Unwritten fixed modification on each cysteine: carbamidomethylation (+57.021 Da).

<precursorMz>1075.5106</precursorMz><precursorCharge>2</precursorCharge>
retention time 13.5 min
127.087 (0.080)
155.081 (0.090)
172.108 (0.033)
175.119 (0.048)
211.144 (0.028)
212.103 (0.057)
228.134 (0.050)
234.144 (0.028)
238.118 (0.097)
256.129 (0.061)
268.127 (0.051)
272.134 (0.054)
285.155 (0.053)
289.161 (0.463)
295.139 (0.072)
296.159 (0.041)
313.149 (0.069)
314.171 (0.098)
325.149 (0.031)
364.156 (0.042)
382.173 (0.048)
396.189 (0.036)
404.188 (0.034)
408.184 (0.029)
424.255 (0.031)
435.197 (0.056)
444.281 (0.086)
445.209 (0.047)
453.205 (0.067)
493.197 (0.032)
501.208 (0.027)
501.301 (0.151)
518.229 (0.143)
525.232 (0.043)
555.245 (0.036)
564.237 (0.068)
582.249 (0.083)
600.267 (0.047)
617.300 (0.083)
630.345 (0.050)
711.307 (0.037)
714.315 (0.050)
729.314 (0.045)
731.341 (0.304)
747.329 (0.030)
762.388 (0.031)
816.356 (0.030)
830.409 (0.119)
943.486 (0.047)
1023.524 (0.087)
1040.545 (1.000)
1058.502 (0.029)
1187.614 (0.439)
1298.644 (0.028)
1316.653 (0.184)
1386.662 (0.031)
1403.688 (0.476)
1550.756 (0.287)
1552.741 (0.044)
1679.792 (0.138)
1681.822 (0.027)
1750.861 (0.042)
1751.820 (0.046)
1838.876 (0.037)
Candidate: GPGTSAEFSEFPLVNVNDNR
Match probability: 99%
Calculated monoisotopic mass: 2149.0076 Da
Error: -0.4 ppm
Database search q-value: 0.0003
Measured neutral mass: 2149.007 Da
Stretches of unproven order: G1-P2, S5-A6
Explained peaks:
127.087 (0.080) (a2)
155.081 (0.090) (b2)
172.108 (0.033) (?)
175.119 (0.048) (y1)
211.144 (0.028) (PL internal)
212.103 (0.057) (b3)
228.134 (0.050) (?)
234.144 (0.028) (?)
238.118 (0.097) (PGT-H2O internal)
256.129 (0.061) (PGT internal)
268.127 (0.051) (?)
272.134 (0.054) (y2-NH3)
285.155 (0.053) (a4)
289.161 (0.463) (y2)
295.139 (0.072) (b4-H2O)
296.159 (0.041) (?)
313.149 (0.069) (b4)
314.171 (0.098) (?)
325.149 (0.031) (?)
364.156 (0.042) (?)
382.173 (0.048) (b5-H2O)
396.189 (0.036) (?)
404.188 (0.034) (y3)
408.184 (0.029) (?)
424.255 (0.031) (PLVN internal)
435.197 (0.056) (?)
444.281 (0.086) (?)
445.209 (0.047) (?)
453.205 (0.067) (b6-H2O)
493.197 (0.032) (?)
501.208 (0.027) (y4-NH3)
501.301 (0.151) (?)
518.229 (0.143) (y4)
525.232 (0.043) (?)
555.245 (0.036) (?)
564.237 (0.068) (?)
582.249 (0.083) (b7-H2O)
600.267 (0.047) (b7)
617.300 (0.083) (y5)
630.345 (0.050) (?)
711.307 (0.037) (?)
714.315 (0.050) (y6-NH3)
729.314 (0.045) (b8-H2O)
731.341 (0.304) (y6)
747.329 (0.030) (b8)
762.388 (0.031) (?)
816.356 (0.030) (b9-H2O)
830.409 (0.119) (y7)
943.486 (0.047) (y8)
1023.524 (0.087) (y9-NH3)
1040.545 (1.000) (y9)
1058.502 (0.029) (?)
1187.614 (0.439) (y10)
1298.644 (0.028) (y11-H2O)
1316.653 (0.184) (y11)
1386.662 (0.031) (y12-NH3)
1403.688 (0.476) (y12)
1550.756 (0.287) (y13)
1552.741 (0.044) (?)
1679.792 (0.138) (y14)
1681.822 (0.027) (?)
1750.861 (0.042) (?)
1751.820 (0.046) (?)
1838.876 (0.037) (?)

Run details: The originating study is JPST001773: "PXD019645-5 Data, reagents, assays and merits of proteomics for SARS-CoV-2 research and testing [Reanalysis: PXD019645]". Proteins were digested with trypsin. Recorded on Orbitrap Fusion Lumos.